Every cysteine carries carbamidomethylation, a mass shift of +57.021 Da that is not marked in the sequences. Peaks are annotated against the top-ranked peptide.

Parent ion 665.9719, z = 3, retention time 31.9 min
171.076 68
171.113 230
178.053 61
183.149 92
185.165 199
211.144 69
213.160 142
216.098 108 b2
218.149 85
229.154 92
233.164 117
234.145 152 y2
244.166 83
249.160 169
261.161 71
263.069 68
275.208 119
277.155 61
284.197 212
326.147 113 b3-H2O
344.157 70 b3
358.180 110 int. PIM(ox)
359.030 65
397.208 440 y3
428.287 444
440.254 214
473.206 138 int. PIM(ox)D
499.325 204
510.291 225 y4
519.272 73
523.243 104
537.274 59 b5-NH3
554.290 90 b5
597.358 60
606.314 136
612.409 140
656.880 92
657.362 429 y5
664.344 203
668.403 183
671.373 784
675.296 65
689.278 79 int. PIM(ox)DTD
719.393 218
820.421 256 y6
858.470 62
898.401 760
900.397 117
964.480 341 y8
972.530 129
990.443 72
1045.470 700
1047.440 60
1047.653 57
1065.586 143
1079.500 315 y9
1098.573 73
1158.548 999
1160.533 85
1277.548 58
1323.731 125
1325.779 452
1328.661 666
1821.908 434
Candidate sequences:
1. NTQPIM(ox)DTDGSYFIYSK, probability 99%
Modified residues: oxidation on M6; Formula: C88H130N20O31S; Calculated monoisotopic mass: 1994.8932 Da; Error: +0.4 ppm; Explained intensity: 23%; Observed mass: 1994.894 Da; Stretches of unproven order: N1-T2, P4-I5, M6-T8, G10-S11, S16-K17

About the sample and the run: Origin (species): Mus musculus. Sample conditions: strain: Neuro-2a; material: cells; time: 24 h post transfection; medium: DMEM high glucose with 10% FBS; extract: anti-cofilin-1 immunoprecipitate, trypsin digest. The peptides come from proteins digested with trypsin. The measurements were made on Q Exactive HF.